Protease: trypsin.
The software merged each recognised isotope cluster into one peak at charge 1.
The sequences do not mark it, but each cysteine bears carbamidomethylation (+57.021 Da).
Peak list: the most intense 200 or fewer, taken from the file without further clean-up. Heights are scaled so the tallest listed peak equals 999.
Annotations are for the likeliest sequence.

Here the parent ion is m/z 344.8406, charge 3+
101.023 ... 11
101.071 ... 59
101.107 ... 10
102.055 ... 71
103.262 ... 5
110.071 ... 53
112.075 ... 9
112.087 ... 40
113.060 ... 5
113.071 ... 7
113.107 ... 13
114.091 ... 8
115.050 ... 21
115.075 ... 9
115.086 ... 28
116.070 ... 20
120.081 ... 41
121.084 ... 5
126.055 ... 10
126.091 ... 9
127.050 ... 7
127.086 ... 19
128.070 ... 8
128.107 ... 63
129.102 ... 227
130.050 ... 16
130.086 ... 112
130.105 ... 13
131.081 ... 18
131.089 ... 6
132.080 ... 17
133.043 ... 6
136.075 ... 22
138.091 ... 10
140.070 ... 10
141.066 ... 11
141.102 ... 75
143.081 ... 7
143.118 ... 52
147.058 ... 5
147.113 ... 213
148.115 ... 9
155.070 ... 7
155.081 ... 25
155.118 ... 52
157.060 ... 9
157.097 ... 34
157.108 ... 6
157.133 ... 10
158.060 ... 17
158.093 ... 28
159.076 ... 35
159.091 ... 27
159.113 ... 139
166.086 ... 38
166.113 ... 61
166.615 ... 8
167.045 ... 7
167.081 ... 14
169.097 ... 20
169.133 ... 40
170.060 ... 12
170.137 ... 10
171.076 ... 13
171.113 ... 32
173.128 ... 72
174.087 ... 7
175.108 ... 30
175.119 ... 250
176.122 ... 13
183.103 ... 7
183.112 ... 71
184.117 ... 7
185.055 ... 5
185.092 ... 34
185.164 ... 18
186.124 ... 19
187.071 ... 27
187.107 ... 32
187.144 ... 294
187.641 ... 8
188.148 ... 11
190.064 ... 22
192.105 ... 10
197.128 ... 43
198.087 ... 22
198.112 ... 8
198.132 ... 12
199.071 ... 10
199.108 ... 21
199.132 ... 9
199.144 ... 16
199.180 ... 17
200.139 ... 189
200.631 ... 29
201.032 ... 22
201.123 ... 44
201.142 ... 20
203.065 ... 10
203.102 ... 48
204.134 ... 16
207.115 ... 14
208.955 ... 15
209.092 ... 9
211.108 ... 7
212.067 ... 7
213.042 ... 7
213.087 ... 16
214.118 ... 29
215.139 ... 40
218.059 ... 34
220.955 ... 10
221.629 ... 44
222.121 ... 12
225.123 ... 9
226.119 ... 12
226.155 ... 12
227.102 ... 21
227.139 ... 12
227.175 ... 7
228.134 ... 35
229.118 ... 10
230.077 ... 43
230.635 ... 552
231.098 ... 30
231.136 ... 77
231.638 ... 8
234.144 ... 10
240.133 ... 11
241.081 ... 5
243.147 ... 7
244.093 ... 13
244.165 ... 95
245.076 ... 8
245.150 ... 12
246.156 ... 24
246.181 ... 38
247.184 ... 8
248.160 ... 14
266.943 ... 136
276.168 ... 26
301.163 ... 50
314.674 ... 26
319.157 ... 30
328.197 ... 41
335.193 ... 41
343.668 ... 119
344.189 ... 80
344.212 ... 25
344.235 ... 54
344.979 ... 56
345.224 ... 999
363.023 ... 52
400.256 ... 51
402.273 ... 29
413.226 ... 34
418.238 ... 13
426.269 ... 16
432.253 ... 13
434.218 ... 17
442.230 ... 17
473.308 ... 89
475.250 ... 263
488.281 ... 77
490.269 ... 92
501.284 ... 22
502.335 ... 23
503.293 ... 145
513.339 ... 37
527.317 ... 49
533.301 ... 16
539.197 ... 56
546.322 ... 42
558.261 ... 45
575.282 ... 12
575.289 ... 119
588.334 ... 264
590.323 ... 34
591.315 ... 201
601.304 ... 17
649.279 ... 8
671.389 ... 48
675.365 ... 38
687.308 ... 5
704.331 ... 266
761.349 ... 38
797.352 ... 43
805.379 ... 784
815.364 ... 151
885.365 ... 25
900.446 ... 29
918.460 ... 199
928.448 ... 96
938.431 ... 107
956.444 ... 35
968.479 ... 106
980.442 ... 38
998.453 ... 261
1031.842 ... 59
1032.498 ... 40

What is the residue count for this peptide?
Number of residues: 8.

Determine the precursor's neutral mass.
Computed: 1031.500 Da. Method: (m/z − 1.00728) × 3.

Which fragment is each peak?
175.119 y1 | 166.113 y2 2+ | 230.635 y3 2+ | 575.289 y4 | 704.331 y5 | 805.379 y6 | 918.460 y7 | 228.134 b2 | 157.108 y1-H2O | 158.093 y1-NH3 | 221.629 y3-H2O 2+ | 222.121 y3-NH3 2+ | 558.261 y4-NH3 | 687.308 y5-NH3 | 900.446 y7-H2O | 211.108 b2-NH3 | 200.139 a2 | 102.055 immonium E | 112.087 immonium R-NH3 | 166.615 y2 2+ M+1 | 176.122 y1 M+1 | 231.136 y3 2+ M+1 | 231.638 y3 2+ M+2

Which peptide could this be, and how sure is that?
  NLTEDERR (confidence 0.99)

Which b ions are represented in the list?
b2.

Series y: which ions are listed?
y1, y2, y3, y4, y5, y6 and y7.